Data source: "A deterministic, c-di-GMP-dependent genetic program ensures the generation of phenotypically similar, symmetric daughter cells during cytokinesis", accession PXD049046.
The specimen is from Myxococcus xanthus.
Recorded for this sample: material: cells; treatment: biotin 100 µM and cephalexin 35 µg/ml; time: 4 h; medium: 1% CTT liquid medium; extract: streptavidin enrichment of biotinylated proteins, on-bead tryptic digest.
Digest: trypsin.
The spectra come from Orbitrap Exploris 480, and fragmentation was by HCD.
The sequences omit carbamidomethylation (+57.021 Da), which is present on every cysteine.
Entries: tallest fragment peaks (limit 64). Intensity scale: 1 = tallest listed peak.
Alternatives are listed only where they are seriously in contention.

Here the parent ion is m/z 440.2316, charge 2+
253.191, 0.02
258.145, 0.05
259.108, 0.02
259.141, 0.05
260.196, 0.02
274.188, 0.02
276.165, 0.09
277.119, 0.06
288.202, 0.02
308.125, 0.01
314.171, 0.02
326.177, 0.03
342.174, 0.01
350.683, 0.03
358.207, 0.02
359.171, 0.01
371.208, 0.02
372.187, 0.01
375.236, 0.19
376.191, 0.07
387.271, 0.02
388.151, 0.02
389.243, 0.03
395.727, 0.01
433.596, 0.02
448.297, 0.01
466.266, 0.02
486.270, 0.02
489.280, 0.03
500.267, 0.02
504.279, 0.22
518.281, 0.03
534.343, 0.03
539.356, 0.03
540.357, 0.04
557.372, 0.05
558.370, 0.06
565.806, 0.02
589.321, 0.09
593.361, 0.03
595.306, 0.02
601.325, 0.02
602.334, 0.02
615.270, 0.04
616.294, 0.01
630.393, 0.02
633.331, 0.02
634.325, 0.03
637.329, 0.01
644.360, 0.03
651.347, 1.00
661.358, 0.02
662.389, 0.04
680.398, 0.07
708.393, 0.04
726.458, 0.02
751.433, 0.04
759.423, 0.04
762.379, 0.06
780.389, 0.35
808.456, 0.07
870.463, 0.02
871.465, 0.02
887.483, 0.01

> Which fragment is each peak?
259.108 EF-H2O internal; 259.141 y2-NH3; 276.165 y2; 277.119 EF internal; 326.177 y5++; 358.207 y3-NH3; 375.236 y3; 376.191 b3; 486.270 y4-H2O; 504.279 y4; 633.331 y5-H2O; 634.325 y5-NH3; 651.347 y5; 762.379 y6-H2O; 780.389 y6

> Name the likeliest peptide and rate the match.
VEFEVTR
Estimated probability: 0.99

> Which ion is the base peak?
The annotation at m/z 651.347 is y5, which stands for the last 5 residues (FEVTR), charge 1+.